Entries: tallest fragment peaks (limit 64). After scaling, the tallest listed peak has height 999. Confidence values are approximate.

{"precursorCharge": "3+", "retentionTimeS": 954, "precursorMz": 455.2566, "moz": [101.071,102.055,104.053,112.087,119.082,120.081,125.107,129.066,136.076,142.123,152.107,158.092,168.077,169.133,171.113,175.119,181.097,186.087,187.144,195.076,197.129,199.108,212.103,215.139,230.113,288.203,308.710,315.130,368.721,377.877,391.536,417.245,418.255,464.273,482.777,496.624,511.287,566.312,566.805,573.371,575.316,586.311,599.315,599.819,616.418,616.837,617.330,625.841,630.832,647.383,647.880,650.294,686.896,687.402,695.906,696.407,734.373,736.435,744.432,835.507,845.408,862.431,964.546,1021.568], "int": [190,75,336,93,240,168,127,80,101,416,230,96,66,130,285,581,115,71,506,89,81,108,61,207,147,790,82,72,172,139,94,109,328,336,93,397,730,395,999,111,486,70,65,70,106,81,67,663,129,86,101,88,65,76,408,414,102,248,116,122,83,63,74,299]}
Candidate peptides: {"LTQGEVYK[+28.0313]ELR": 0.90}
PTMs: dimethylation on K8 | Calculated monoisotopic mass: 1362.7507 Da | Precursor error: -2.0 ppm | Bond coverage: 10 of 10 | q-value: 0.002 | Taxon: Mus musculus
Interpreted peaks: y(1) (175.12), y(2) (288.20), y(3) (417.25), y(4) (573.37), y(5) (736.44), y(5)²⁺ (368.72), y(6) (835.51), y(6)²⁺ (418.26), y(7) (964.55), y(7)²⁺ (482.78), y(8) (1021.57), y(8)²⁺ (511.29), y(9)²⁺ (575.32), y(10)²⁺ (625.84), b(2) (215.14), y(1)-NH3 (158.09), y(9)-H2O²⁺ (566.31), y(9)-NH3²⁺ (566.81), y(10)-H2O²⁺ (616.84), y(10)-NH3²⁺ (617.33), b(2)-H2O (197.13), a(2) (187.14), int(QG) (186.09), int(TQ-H2O) (212.10), int(TQ) (230.11), int(QGE) (315.13), Imm-Q (101.07), Imm-E (102.06), Imm-R-NH3 (112.09), Imm-Y (136.08)

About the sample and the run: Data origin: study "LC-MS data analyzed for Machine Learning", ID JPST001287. This sample is of Mus musculus origin. Experimental condition: strain: C57BL/6; material: liver; health: healthy adult male; extract: tryptic and Lys-C peptides; mix: light and heavy dimethyl-labelled liver digest 1:1. Protease: trypsin. For these measurements the instrument was Q Exactive.